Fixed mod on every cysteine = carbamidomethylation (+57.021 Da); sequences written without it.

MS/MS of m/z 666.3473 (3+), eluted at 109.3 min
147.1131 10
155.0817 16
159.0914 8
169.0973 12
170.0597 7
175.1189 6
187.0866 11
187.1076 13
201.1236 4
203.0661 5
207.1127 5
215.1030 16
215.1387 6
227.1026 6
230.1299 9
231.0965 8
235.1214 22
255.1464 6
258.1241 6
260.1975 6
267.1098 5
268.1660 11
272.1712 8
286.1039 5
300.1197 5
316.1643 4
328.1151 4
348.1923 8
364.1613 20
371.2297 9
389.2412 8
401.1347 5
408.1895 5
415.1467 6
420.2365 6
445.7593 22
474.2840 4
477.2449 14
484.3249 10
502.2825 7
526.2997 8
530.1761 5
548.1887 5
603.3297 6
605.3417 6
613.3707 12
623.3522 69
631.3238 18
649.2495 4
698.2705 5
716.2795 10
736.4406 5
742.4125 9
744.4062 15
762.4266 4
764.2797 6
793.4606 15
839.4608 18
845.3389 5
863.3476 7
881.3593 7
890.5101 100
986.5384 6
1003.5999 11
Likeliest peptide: VDSDTESFLLPGLPHELK
Est. probability: 99%
Runners-up: none
Molecular formula: C90H141N21O30 | Theoretical neutral mass: 1996.0153 Da | Precursor mass error: +2.4 ppm | Matched intensity: 64% | Bond coverage: 11 of 17 | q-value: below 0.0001 | Species: Glycine max | Stretches of unproven order: V1-D2, S3-F8
Identified fragments: y1 = 147.1131, internal-PG = 155.0817, a2 = 187.1076, internal-DS = 203.0661, b2 = 215.1030, internal-TE = 231.0965, internal-PH = 235.1214, y2 = 260.1975, internal-HE = 267.1098, internal-LPG = 268.1660, internal-SFL = 348.1923, internal-PHE = 364.1613, y3-H2O = 371.2297, y3 = 389.2412, y8 2+ = 445.7593, internal-LPHE = 477.2449, y4 = 526.2997, y5-H2O = 605.3417, y5 = 623.3522, internal-PGLPHE = 631.3238, b7-H2O = 716.2795, y6 = 736.4406, y7 = 793.4606, b8-H2O = 863.3476, b8 = 881.3593, y8 = 890.5101, y9 = 1003.5999

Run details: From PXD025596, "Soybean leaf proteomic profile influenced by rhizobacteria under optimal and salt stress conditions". The sample material stems from Glycine max. The sample: material: leaf; setting: growth chamber, vermiculite; time: 28 days after planting. Proteolysis: trypsin. MS used: Q Exactive HF.